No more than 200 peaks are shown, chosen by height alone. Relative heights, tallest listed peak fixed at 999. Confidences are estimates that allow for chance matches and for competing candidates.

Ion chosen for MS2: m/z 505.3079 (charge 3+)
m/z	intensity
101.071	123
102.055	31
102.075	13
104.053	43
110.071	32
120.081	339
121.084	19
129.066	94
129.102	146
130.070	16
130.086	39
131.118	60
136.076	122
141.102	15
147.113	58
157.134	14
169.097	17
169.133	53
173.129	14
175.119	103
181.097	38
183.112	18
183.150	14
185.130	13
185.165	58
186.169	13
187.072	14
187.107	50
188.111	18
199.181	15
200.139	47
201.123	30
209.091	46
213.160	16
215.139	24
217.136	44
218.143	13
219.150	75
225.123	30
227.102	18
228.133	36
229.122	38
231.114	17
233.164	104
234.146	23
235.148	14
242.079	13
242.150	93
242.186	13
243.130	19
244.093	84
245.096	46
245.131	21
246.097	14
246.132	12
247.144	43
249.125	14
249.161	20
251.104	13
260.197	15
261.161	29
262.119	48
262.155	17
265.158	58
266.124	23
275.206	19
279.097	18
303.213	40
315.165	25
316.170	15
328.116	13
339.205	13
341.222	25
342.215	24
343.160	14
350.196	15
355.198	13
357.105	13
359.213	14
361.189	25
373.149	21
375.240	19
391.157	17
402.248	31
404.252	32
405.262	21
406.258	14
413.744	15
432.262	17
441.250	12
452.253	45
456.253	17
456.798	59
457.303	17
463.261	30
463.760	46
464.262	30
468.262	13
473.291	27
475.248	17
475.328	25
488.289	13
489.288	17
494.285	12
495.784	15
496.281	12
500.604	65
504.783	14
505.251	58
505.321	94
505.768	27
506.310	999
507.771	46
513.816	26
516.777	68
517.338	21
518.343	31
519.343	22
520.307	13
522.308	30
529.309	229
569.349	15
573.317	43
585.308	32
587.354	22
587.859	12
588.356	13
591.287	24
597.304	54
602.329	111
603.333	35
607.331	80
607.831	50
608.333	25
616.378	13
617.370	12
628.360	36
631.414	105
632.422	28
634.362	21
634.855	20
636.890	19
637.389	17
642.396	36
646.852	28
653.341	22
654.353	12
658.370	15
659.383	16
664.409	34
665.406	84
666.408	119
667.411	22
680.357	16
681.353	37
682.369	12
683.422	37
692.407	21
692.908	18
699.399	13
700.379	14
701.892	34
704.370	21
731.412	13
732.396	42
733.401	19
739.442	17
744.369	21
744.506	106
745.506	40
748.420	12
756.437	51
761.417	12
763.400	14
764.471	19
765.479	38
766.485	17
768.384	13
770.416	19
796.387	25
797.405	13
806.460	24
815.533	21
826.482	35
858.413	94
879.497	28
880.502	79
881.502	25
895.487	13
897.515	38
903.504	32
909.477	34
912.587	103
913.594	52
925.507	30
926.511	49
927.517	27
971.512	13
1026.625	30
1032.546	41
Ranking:
1. LQVFNPALGVSLKK [0.99]
Modified residues: none
Precursor mass error: -0.6 ppm
Intensity explained: 23%
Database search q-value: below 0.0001
Order taken from the database: L1-Q2, G9-V10, S11-L12
Annotation: 147.113 y1, 275.206 y2, 475.328 y4, 631.414 y6, 744.506 y7, 815.533 y8, 912.587 y9, 456.798 y9^2, 1026.625 y10, 513.816 y10^2, 587.354 y11^2, 636.890 y12^2, 242.150 b2, 341.222 b3, 488.289 b4, 602.329 b5, 770.416 b7, 129.102 y1-18, 130.086 y1-17, 692.407 y13-17^2, 225.123 b2-17, 585.308 b5-17, 339.205 int PALG, 361.189 int VFN, 101.071 Imm-Q, 120.081 Imm-F, 102.075 Imm-Q iso1, 121.084 Imm-F iso1, 457.303 y9^2 iso1, 587.859 y11^2 iso1, 588.356 y11^2 iso2, 603.333 b5 iso1, 632.422 y6 iso1, 637.389 y12^2 iso1, 692.908 y13-17^2 iso1, 745.506 y7 iso1, 913.594 y9 iso1
Looks chimeric with: GADVFLGLSK, 2+, precursor 503.78. Ions: 129.066 b2, 234.146 y2, 244.093 b3, 343.160 b4, 404.252 y4, 517.338 y5

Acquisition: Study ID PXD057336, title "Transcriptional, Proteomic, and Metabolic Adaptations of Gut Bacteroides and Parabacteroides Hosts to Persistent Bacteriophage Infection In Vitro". Enzyme: trypsin. Acquired on Orbitrap Exploris 480 with HCD.